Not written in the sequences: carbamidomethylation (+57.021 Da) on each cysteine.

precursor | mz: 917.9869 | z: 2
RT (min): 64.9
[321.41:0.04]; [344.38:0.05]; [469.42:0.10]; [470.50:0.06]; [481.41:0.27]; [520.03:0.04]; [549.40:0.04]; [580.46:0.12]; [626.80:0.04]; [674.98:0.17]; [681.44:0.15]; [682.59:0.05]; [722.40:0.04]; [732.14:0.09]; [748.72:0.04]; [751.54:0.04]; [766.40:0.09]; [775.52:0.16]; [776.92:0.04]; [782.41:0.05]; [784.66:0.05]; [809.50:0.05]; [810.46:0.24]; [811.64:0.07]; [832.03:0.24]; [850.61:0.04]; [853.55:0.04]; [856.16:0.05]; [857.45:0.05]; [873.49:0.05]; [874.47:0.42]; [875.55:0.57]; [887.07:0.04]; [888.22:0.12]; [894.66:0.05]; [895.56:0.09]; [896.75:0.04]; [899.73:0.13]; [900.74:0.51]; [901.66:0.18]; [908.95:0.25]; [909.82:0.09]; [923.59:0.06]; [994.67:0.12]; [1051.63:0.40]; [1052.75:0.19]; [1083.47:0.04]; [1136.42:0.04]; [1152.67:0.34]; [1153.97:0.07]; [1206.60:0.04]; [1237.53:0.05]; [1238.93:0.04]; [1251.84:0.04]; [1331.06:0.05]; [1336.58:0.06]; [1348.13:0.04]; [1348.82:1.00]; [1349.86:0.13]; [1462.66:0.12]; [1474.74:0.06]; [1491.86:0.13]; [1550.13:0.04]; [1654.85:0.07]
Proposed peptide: ATISNPVTGALETVHYR(+6)
Estimated confidence: very strong, 99%
Modified residues: a heavy SILAC label on R17; Chemical formula: C74[13C]6H129N23O26; Error: -4.8 ppm; Share of listed intensity explained: 60%; Cleavages seen: 15 of 16; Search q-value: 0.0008; Protein's organism: Mus musculus; Residues the ladder does not order: A1-T2
Peaks accounted for:
1348.82 → y12
1051.63 → y9
1152.67 → y10
481.41 → y3
908.95 → precursor-18^2
832.03 → y15^2
810.46 → y6
1052.75 → y9 M+1
674.98 → y12^2
775.52 → y14^2
681.44 → y5
1349.86 → y12 M+1
1491.86 → b15
1462.66 → y13
580.46 → y4
994.67 → y8
469.42 → b5-18
766.40 → b8-18 or y14-18^2
895.56 → b10-17
732.14 → y13^2
811.64 → y6 M+1
1654.85 → b16
923.59 → y7
1474.74 → b15-17
344.38 → y2
894.66 → b10-18
873.49 → y16-18^2
682.59 → y5 M+1
1251.84 → y11
896.75 → b10-17 M+1

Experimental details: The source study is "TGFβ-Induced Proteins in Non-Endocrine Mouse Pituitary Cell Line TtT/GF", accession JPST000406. The sample material stems from Mus musculus. Experimental condition: strain: TtT/GF; material: cultured cells; silac mix: vehicle (light) and TGFβ (heavy); fraction: fraction 16. Digestion was done with trypsin. Mass spectrometer used: LTQ Orbitrap. Expect fragment mass errors of up to 0.5 m/z.